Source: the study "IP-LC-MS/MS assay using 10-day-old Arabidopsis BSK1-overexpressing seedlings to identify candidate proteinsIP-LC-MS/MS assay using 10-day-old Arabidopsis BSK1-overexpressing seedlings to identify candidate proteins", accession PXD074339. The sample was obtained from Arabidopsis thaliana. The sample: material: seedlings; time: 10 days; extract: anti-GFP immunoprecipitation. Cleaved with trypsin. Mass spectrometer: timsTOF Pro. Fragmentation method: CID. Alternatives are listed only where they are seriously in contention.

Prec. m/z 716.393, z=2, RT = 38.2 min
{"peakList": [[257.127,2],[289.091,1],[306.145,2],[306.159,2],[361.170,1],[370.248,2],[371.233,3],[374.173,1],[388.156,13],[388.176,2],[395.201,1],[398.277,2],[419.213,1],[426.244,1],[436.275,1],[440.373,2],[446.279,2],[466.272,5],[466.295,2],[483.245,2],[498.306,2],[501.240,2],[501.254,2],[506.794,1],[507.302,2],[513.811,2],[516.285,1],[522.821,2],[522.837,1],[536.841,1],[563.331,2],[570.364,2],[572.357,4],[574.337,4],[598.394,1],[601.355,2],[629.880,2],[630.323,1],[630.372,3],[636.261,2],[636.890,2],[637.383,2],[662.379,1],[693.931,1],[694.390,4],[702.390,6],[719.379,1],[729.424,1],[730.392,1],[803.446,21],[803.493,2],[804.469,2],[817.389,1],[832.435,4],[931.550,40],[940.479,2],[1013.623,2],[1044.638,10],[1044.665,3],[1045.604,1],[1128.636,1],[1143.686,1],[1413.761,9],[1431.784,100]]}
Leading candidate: [+42.0106]-MDVIKTQQISAR
Certainty: 0.90
Mods: acetylation on the N-terminus
Elemental formula: C60H106N18O20S
Bonds covered: 7 of 11
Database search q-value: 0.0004
Precursor neutral mass: 1430.771 Da
Stretches of unproven order: M1-D2, I9-R12
Marked peaks:
* 289.09 = b2
* 388.16 = b3
* 446.28 = y4
* 466.27 = y8²⁺
* 501.24 = b4
* 513.81 = y9-H2O²⁺
* 522.82 = y9²⁺
* 563.33 = y10-H2O²⁺
* 572.36 = y10²⁺
* 574.34 = y5
* 702.39 = y6
* 730.39 = b6
* 803.45 = y7
* 931.55 = y8
* 1044.64 = y9
* 1143.69 = y10
* 1431.78 = p